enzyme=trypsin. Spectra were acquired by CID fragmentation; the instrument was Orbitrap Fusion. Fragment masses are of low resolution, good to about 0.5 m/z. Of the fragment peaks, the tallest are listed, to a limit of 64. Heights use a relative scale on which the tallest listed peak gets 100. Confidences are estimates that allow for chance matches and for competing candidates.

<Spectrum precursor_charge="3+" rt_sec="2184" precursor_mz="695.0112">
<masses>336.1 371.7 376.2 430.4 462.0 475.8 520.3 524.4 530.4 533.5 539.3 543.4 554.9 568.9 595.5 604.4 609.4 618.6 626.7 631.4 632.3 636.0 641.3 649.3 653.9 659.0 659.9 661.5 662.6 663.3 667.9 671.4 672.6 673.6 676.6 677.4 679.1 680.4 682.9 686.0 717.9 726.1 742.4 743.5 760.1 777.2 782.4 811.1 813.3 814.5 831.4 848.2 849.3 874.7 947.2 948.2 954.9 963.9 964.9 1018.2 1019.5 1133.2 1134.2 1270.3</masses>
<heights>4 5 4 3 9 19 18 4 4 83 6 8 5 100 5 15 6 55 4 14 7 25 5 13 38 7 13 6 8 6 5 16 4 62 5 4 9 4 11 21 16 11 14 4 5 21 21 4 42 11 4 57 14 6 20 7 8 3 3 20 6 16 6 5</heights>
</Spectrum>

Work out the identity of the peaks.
{"y4": 520.3, "y5 +E": 649.3, "y6 +Q": 777.2, "y7 +A": 848.2, "y8 +V": 947.2, "y9 +A": 1018.2, "y10 +D": 1133.2, "y11 +H": 1270.3, "y11++": 636.0, "b5": 742.4, "b6 +A": 813.3, "b7++ +H": 475.8, "b8++ +D": 533.5, "b9++ +A": 568.9, "b10++ +V": 618.6, "b11++ +A": 653.9, "b12++ +Q": 717.9, "b13++ +E": 782.4, "b14++ +G": 811.1, "b16++ +QC[+57.0215]": 954.9, "y12-NH3++ or y12-H2O++": 662.6, "y12++ or b4": 671.4, "b5 13C": 743.5, "y7 13C": 849.3, "y8 13C": 948.2, "y10 13C": 1134.2}

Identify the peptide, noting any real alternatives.
[+229.1629]-EAIQAAHDAVAQEGQC[+57.0215]R
Reliability: secure

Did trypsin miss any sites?
No missed sites.

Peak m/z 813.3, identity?
That peak, m/z 813.3, is b6: the first 6 residues (EAIQAA), charge 1+.

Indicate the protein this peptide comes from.
Ubiquitin carboxyl-terminal hydrolase isozyme L1 (UCHL1, P09936), residues 137 to 153.